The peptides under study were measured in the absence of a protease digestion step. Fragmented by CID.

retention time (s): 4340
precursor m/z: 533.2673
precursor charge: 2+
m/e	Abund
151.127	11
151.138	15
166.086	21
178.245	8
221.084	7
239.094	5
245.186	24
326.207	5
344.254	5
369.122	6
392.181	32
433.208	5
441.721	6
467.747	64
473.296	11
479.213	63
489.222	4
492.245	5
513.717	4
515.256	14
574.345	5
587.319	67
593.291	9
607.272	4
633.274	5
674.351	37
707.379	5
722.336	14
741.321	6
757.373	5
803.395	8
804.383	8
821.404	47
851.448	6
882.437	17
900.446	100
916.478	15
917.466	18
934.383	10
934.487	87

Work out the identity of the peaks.
* 166.086 = y_1
* 392.181 = y_3
* 479.213 = y_4
* 607.272 = y_5
* 587.319 = b_5
* 674.351 = b_6
* 900.446 = b_8
* 882.437 = b_8-H2O

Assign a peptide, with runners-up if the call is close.
LPTFQSPEF
Est. probability: 0.99
Competing matches: none found
Likely interfering peptide: TLYNTEVLL, charge 2, m/z 533.29; its peaks: y_2 245.186, y_3 344.254, y_4 473.296, b_4 492.245, y_5 574.345, b_5 593.291, b_6 722.336, b_7 821.404, y_7 851.448, b_8 934.487